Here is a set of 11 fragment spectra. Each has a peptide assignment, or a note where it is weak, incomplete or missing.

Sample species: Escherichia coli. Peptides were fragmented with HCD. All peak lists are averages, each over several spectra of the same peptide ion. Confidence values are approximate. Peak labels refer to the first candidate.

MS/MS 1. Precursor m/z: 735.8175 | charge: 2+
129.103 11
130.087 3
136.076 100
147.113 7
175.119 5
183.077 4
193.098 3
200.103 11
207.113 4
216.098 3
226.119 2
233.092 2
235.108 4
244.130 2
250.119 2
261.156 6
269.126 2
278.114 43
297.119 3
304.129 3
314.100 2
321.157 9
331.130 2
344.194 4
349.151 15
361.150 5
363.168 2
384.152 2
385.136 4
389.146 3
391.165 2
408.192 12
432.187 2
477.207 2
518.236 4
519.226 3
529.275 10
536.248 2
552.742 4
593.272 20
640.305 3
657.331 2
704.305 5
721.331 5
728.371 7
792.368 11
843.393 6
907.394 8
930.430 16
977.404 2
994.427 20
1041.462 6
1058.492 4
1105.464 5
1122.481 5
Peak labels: [(147.113, "y(1)+ +K"), (261.156, "y(2)+ +N"), (408.192, "y(3)+ +M(+15.99)"), (536.248, "y(4)+ +Q"), (593.272, "y(5)+ +G"), (721.331, "y(6)+ +Q"), (792.368, "y(7)+ +A"), (907.394, "y(8)+ +D"), (994.427, "y(9)+ +S"), (1122.481, "y(10)+ +Q"), (278.114, "b(3)+ +GGY"), (349.151, "b(4)+ +A"), (477.207, "b(5)+ +Q"), (129.103, "y(1)-H2O+"), (130.087, "y(1)-NH3+"), (244.130, "y(2)-NH3+"), (344.194, "y(3)-CH4SO+"), (391.165, "y(3)-NH3+"), (518.236, "y(4)-H2O+"), (519.226, "y(4)-NH3+"), (529.275, "y(5)-CH4SO+"), (657.331, "y(6)-CH4SO+"), (704.305, "y(6)-NH3+"), (728.371, "y(7)-CH4SO+"), (843.393, "y(8)-CH4SO+"), (930.430, "y(9)-CH4SO+"), (977.404, "y(9)-NH3+"), (1058.492, "y(10)-CH4SO+"), (1105.464, "y(10)-NH3+"), (552.742, "y(10)-H2O++"), (250.119, "a(3)+"), (321.157, "a(4)+"), (200.103, "int(AQ)"), (207.113, "int(YA-CO)"), (216.098, "int(QS)"), (235.108, "int(YA)"), (331.130, "int(QSD)"), (363.168, "int(YAQ)"), (136.076, "Imm-Y")]
Peptide: GGYAQSDAQGQM(+15.99)NK [0.99]
Mods: oxidation on M12 | Explained intensity: 89%

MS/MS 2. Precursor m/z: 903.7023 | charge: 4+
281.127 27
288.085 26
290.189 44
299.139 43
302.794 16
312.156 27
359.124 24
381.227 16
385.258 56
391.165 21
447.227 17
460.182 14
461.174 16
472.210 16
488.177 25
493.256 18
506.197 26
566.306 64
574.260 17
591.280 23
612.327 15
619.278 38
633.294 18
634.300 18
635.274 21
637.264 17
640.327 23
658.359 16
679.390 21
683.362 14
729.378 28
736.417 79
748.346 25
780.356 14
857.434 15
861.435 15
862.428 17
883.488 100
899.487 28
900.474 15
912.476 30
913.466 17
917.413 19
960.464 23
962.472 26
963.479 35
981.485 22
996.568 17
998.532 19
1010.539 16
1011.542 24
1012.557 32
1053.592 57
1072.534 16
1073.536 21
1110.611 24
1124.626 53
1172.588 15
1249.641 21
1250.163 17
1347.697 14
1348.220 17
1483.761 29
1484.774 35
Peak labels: [(381.227, "y(3)+ +HPK"), (566.306, "y(5)+ +GQ"), (679.390, "y(6)+ +I"), (736.417, "y(7)+ +G"), (883.488, "y(8)+ +F"), (996.568, "y(9)+ +I"), (1053.592, "y(10)+ +G"), (1124.626, "y(11)+ +A"), (1249.641, "y(24)++"), (1347.697, "y(26)++ +PV"), (998.532, "y(29)+++ +PSN(+0.98)"), (391.165, "b(4)+"), (506.197, "b(5)+ +D"), (619.278, "b(6)+ +L"), (488.177, "b(5)-H2O+"), (591.280, "a(6)+"), (288.085, "int(GDD)"), (312.156, "int(N(+0.98)PV)"), (359.124, "int(AGDD)"), (612.327, "int(PVAC(+57.02)AL)"), (1250.163, "y(24)++ M+1"), (1348.220, "y(26)++ M+1")]
Peptide: FAGDDLPSN(+0.98)PVAC(+57.02)ALAIADKMDTLAGIFGIGQHPK [0.90]
Mods: deamidation on N9 and carbamidomethylation on C13 | Explained intensity: 43%

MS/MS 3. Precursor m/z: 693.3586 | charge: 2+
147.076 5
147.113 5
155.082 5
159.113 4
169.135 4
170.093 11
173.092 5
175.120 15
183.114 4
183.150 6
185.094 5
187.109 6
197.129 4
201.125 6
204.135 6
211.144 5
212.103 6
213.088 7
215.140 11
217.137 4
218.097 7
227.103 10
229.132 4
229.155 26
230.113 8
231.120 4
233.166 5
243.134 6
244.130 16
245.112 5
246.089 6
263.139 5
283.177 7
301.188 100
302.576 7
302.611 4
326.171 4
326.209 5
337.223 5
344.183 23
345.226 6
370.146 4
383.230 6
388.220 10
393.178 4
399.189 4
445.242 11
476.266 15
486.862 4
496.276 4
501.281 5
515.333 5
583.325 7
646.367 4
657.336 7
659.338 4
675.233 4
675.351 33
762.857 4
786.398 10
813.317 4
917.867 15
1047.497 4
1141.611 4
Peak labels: [(147.113, "y(1)+ +K"), (204.135, "y(2)+ +G"), (301.188, "y(3)+ +P"), (388.220, "y(4)+ +S"), (445.242, "y(5)+ +G"), (187.109, "y(2)-NH3+"), (283.177, "y(3)-H2O+"), (675.351, "b(6)-H2O+"), (393.178, "int(FTGS)")]
Peptide: FFVAEVFTGSPGK [0.90]
Mods: none | Explained intensity: 32%

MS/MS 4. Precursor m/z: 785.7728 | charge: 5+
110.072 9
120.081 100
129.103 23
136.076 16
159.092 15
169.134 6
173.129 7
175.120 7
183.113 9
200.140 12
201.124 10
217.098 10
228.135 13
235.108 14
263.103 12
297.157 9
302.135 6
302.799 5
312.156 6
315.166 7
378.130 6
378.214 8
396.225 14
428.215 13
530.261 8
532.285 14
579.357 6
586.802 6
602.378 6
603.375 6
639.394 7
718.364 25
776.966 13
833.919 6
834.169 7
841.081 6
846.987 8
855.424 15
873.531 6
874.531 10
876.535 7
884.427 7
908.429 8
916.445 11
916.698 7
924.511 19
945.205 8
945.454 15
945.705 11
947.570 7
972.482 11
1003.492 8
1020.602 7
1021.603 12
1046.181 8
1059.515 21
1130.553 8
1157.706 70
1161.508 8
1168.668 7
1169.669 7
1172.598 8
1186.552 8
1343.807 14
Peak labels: [(175.120, "y(1)+ +R"), (532.285, "y(5)+"), (718.364, "y(6)+ +W"), (855.424, "y(7)+ +H"), (428.215, "y(7)++"), (1059.515, "y(9)+ +GF"), (530.261, "y(9)++"), (1172.598, "y(10)+ +L"), (586.802, "y(10)++"), (1130.553, "y(19)++"), (884.427, "y(22)+++ +EYV"), (1046.181, "y(26)+++"), (263.103, "b(2)+ +FD"), (378.130, "b(3)+ +D"), (1161.508, "b(10)+"), (235.108, "a(2)+"), (173.129, "int(SI-CO)"), (183.113, "int(SI-H2O)"), (201.124, "int(SI)"), (302.135, "int(VDS)"), (110.072, "Imm-H"), (120.081, "Imm-F"), (136.076, "Imm-Y"), (159.092, "Imm-W")]
Peptide: FDDTNPVKEDIEYVDSIKN(+0.98)DVEWLGFHWSGNVR [0.45]; else FDDTN(+0.98)PVKEDIEYVDSIKNDVEWLGFHWSGNVR [0.45]
Localization is not certain.

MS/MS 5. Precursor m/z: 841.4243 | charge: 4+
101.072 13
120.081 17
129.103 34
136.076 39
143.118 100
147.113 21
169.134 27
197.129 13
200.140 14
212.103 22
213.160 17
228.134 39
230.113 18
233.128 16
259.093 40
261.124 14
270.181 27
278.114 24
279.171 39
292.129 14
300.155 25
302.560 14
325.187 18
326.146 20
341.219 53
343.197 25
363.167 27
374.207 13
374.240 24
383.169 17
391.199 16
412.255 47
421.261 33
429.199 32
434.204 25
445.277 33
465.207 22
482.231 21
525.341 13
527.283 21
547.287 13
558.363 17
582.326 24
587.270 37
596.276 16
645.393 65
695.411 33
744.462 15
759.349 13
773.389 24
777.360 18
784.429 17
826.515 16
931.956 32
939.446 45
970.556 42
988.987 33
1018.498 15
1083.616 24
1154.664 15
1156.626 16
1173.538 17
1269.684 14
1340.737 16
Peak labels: [(147.113, "y(1)+ +K"), (1018.498, "y(10)+"), (773.389, "y(15)++"), (931.956, "y(18)++ +SMV"), (230.113, "b(3)+ +GAT"), (343.197, "b(4)+ +L"), (129.103, "y(1)-H2O+"), (212.103, "b(3)-H2O+"), (325.187, "b(4)-H2O+"), (582.326, "b(7)-H2O+"), (101.072, "a(2)+")]
Peptide: GATLIGSGIETMQQISMVGNDLKLDNGVGVC(+57.02)GK [0.60]

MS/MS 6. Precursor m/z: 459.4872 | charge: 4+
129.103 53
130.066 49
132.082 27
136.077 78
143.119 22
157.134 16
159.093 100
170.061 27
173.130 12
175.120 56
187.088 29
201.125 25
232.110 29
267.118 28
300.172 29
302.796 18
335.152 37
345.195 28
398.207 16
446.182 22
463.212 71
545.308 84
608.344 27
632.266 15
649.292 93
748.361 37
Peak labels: [(175.120, "y(1)+ +R"), (335.152, "y(2)+ +C(+57.02)"), (463.212, "y(3)+ +Q"), (232.110, "y(3)++"), (649.292, "y(4)+ +W"), (748.361, "y(5)+ +V"), (446.182, "y(3)-NH3+"), (632.266, "y(4)-NH3+"), (398.207, "b(4)-H2O+"), (608.344, "b(6)-H2O+"), (136.077, "Imm-Y"), (159.093, "Imm-W")]
Peptide: ETGKPIYNAIVWQC(+57.02)R [0.90]
Mods: carbamidomethylation on C14 | Explained intensity: 56%

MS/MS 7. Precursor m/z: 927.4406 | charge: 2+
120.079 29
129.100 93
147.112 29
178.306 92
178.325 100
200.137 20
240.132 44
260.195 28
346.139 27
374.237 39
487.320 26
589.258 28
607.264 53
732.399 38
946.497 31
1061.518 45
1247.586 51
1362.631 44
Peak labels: [(147.112, "y(1)+ +K"), (260.195, "y(2)+ +I"), (374.237, "y(3)+ +N"), (487.320, "y(4)+ +L"), (732.399, "y(6)+ +MN"), (946.497, "y(8)+ +DV"), (1061.518, "y(9)+ +D"), (1247.586, "y(10)+ +W"), (1362.631, "y(11)+ +D"), (607.264, "b(5)+"), (129.100, "y(1)-H2O+"), (346.139, "b(3)-H2O+"), (589.258, "b(5)-H2O+"), (120.079, "Imm-F")]
Peptide: FSEKDWDDVMNLNIK [0.99]
Mods: none | Explained intensity: 69%

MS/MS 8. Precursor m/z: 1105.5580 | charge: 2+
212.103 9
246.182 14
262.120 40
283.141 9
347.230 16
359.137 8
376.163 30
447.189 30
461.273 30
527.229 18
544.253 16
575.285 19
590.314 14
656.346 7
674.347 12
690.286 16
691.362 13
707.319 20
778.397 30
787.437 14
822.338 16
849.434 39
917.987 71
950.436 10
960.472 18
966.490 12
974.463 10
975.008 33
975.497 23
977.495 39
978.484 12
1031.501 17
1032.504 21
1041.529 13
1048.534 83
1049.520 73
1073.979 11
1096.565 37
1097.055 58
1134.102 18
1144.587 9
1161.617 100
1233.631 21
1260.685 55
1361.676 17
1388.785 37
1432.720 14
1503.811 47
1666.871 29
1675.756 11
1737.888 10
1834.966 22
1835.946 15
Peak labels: [(246.182, "y(2)+ +VK"), (347.230, "y(3)+ +T"), (461.273, "y(4)+ +N"), (590.314, "y(5)+ +E"), (691.362, "y(6)+ +T"), (778.397, "y(7)+ +S"), (849.434, "y(8)+ +A"), (977.495, "y(9)+ +Q"), (1048.534, "y(10)+ +A"), (1161.617, "y(11)+ +L"), (1260.685, "y(12)+ +V"), (1388.785, "y(13)+ +K"), (1503.811, "y(14)+ +D"), (1666.871, "y(15)+ +Y"), (1737.888, "y(16)+ +A"), (1834.966, "y(17)+ +P"), (917.987, "y(17)++"), (975.008, "y(18)++ +N"), (262.120, "b(2)+ +FN"), (376.163, "b(3)+ +N"), (544.253, "b(5)+ +PA"), (707.319, "b(6)+ +Y"), (822.338, "b(7)+ +D"), (950.436, "b(8)+ +K"), (1049.520, "b(9)+ +V"), (1233.631, "b(11)+ +LA"), (1361.676, "b(12)+ +Q"), (1432.720, "b(13)+ +A"), (1032.504, "b(19)++"), (674.347, "y(6)-NH3+"), (960.472, "y(9)-NH3+"), (966.490, "y(18)-NH3++"), (359.137, "b(3)-NH3+"), (527.229, "b(5)-NH3+"), (690.286, "b(6)-NH3+"), (1031.501, "b(9)-H2O+"), (1144.587, "b(10)-H2O+"), (974.463, "b(18)-NH3++"), (1096.565, "precursor-H2O++"), (1097.055, "precursor-NH3++"), (212.103, "int(NP)"), (283.141, "int(NPA)"), (447.189, "int(PAYD)"), (575.285, "int(PAYDK)"), (975.497, "y(18)++ M+1"), (978.484, "y(9)+ M+1"), (1835.946, "y(17)+ M+1")]
Peptide: FNNPAYDKVLAQASTENTVK [0.99]
Mods: none | Explained intensity: 95%

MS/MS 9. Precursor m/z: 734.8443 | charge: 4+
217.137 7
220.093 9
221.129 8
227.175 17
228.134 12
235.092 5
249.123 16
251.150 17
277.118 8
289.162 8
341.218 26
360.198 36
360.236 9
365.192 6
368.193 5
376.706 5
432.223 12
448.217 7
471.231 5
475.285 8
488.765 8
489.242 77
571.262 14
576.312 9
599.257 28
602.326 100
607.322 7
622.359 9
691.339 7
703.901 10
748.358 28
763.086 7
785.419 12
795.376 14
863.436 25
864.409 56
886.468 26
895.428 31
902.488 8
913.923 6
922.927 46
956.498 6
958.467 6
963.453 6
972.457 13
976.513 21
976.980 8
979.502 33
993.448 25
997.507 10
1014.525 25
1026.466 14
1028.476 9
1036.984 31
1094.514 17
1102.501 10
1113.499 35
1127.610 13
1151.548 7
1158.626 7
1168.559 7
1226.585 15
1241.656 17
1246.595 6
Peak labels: [(289.162, "y(2)+ +NR"), (360.198, "y(3)+ +A"), (489.242, "y(4)+ +E"), (602.326, "y(5)+ +L"), (864.409, "y(7)+ +MM"), (993.448, "y(8)+ +E"), (277.118, "b(2)+ +FE"), (599.257, "b(5)+ +QGH"), (795.376, "b(7)+ +PV"), (979.502, "b(9)+ +AL"), (1151.548, "b(11)+ +N(+0.98)G"), (922.927, "b(17)++"), (972.457, "b(18)++ +V"), (1036.984, "b(19)++ +E"), (1102.501, "b(20)++ +M"), (471.231, "y(4)-H2O+"), (913.923, "b(17)-H2O++"), (963.453, "b(18)-H2O++"), (1028.476, "b(19)-NH3++"), (249.123, "a(2)+"), (571.262, "a(5)+")]
Peptide: FEQGHPVALN(+0.98)GKTFSDDVEMMLEANR [0.99]
Mods: deamidation on N10 | Explained intensity: 50%

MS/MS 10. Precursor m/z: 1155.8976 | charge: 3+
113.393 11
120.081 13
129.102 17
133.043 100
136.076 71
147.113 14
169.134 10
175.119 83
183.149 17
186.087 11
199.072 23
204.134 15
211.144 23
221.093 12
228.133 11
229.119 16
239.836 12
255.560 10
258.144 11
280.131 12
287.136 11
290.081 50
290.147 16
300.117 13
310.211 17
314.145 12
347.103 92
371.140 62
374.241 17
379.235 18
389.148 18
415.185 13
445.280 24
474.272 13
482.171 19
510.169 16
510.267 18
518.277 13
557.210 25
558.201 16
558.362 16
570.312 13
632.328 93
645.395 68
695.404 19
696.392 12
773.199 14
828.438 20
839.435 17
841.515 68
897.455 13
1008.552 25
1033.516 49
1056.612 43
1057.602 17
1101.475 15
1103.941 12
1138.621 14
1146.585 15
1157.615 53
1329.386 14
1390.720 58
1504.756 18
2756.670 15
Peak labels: [(147.113, "y(1)+ +K"), (204.134, "y(2)+ +G"), (839.435, "y(8)+"), (1033.516, "y(10)+ +GH"), (1390.720, "y(13)+ +PFI"), (1504.756, "y(14)+ +N"), (229.119, "b(2)+ +EV"), (389.148, "b(3)+ +C(+57.02)"), (129.102, "y(1)-H2O+"), (371.140, "b(3)-H2O+"), (258.144, "int(SIG)"), (347.103, "int(C(+57.02)EG)"), (510.169, "int(C(+57.02)EGY)"), (120.081, "Imm-F"), (133.043, "Imm-C(cam)"), (136.076, "Imm-Y")]
Peptide: EVC(+57.02)EGYVYN(+0.98)SIGIVTYLNPFIGHHNGDIVGK [0.85]
Mods: carbamidomethylation on C3 and deamidation on N9 | Explained intensity: 35%

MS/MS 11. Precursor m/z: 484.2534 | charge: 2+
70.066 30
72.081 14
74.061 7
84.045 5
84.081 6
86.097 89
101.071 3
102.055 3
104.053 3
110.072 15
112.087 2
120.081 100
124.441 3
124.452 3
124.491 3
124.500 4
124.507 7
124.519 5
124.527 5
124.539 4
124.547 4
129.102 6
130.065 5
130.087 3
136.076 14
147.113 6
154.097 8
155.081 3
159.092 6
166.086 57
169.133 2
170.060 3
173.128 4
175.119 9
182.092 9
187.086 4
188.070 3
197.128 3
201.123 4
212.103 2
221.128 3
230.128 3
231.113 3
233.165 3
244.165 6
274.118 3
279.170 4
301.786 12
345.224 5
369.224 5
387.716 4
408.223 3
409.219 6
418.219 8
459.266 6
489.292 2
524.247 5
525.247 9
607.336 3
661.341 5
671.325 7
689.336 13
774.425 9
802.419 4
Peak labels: [(166.086, "y(1)+ +F"), (279.170, "y(2)+ +L"), (418.219, "b(3)+ +FNR"), (689.336, "b(6)+ +PSS"), (802.419, "b(7)+ +L"), (671.325, "b(6)-H2O+"), (661.341, "a(6)+"), (774.425, "a(7)+"), (173.128, "int(SL-CO)"), (201.123, "int(SL)"), (70.066, "Imm-P"), (86.097, "Imm-L/I"), (112.087, "Imm-R-NH3"), (120.081, "Imm-F")]
Peptide: FNRPSSLF [0.90]
Mods: none | Explained intensity: 56%